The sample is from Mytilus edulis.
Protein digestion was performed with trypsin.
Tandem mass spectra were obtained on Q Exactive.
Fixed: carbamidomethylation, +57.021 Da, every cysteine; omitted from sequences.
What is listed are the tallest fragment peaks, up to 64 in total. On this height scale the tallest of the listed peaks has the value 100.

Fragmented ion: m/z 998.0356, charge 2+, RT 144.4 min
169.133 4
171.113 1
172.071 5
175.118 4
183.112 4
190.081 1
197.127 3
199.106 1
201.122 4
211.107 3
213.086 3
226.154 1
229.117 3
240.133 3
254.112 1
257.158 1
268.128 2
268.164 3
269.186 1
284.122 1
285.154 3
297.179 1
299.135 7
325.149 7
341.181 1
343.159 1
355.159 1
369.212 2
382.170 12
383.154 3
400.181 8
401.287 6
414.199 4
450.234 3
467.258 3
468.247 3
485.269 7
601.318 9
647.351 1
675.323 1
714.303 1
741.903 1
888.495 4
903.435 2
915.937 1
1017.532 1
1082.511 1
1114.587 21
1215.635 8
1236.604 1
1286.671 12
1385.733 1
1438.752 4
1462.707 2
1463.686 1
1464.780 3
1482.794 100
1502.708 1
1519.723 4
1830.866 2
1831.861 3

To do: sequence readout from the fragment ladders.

The precursor sits at m/z 998.0356 with charge 2+, so the neutral mass is 1994.057 Da.

Series: y; read from: C-terminus; start: water plus a proton (19.018):
y1 175.118: +156.100 = R
y3 401.287: +226.169 = tentatively L/I + L/I
y5 647.351: +246.064 = tentatively D + M, order unknown
y7 888.495: +241.144 = tentatively L/I + Q, order unknown
y8 1017.532: +129.037 = E
y9 1114.587: +97.055 = P
y10 1215.635: +101.048 = T
y11 1286.671: +71.036 = A
y12 1385.733: +99.062 = V
y13 1482.794: +97.061 = P
How far from the last y ion to MH+? 512.27 = a gap, not read here

b series, read from the N-terminus, beginning at a proton (1.007):
b2 229.117: +228.110 = tentatively D + L/I, or E + V, or M + P, order unknown
b3 343.159: +114.042 = N
b4 400.181: +57.022 = G

The complement of y 1482.794 lies 113.10 from b 400.181: L/I

From these steps alone: [gap 228.110]NGLPVATPE[gap 241.144][gap 246.064][gap 226.169]R. Any L could be I.

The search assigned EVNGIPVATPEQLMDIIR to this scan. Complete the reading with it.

228.110 Da is EV, whose residues add up to 228.111.
241.144 Da is QL, whose residues add up to 241.143.
246.064 Da is MD, whose residues add up to 246.067.
226.169 Da is II, whose residues add up to 226.168.
The peptide's calculated mass is 1994.051 Da.

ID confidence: near certain
Fragment matches: 169.133 = internal PV-CO; 171.113 = internal GI; 172.071 = internal NG; 175.118 = y1+; 197.127 = internal PV; 199.106 = internal TP; 201.122 = a2+; 211.107 = b2-H2O+; 229.117 = b2+; 268.164 = internal GIP; 285.154 = internal NGI; 325.149 = b3-H2O+; 343.159 = b3+; 355.159 = internal PEQ; 369.212 = internal PVAT; 382.170 = b4-H2O+; 383.154 = b4-NH3+; 400.181 = b4+; 401.287 = y3+; 468.247 = internal PEQL; 647.351 = y5+; 741.903 = y13++; 888.495 = y7+; 1017.532 = y8+; 1114.587 = y9+; 1215.635 = y10+; 1286.671 = y11+; 1385.733 = y12+; 1462.707 = b14-NH3+; 1464.780 = y13-H2O+; 1482.794 = y13+